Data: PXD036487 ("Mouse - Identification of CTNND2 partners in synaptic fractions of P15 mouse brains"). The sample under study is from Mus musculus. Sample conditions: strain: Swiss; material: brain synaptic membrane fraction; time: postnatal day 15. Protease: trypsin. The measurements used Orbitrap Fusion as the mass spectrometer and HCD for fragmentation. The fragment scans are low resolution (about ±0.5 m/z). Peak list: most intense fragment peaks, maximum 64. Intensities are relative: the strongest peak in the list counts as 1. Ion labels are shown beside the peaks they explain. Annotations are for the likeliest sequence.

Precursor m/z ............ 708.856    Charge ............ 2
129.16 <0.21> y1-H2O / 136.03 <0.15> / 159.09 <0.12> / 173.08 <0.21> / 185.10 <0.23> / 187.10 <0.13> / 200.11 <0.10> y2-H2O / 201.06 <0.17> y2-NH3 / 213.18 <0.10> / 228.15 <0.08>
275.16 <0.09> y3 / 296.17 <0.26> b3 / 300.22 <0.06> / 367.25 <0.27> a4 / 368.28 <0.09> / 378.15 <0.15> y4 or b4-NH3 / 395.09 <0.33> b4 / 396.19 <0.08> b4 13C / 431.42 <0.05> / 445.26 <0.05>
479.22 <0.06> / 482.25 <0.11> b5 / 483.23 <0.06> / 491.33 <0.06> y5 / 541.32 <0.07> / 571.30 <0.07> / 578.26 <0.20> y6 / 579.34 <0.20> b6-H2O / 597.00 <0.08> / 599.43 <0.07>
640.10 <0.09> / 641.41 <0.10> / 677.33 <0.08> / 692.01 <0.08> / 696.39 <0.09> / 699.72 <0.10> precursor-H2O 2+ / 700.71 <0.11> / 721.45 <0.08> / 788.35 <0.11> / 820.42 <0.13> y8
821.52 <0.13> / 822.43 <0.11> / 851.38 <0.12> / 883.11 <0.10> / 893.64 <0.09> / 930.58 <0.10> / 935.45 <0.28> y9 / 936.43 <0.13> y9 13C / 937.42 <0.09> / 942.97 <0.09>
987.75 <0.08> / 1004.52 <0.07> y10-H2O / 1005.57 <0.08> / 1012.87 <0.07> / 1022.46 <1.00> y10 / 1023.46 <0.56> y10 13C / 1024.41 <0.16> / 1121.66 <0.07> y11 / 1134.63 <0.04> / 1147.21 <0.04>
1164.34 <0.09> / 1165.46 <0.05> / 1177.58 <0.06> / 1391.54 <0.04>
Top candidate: (-17.03)-QALVSDLESICGAK
Probability: 99%
Molecular formula: C60H101N15O22S
Calculated mass: 1415.6966 Da
Backbone bonds with an ion: 7 of 13
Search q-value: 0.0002
Protein match: Tripartite motif-containing protein 3 (Trim3, Q9R1R2)
Position in protein: 217-230
Precursor neutral mass: 1415.697 Da
Residues the ladder does not order: Q1-L3, L7-E8, I10-C11, G12-K14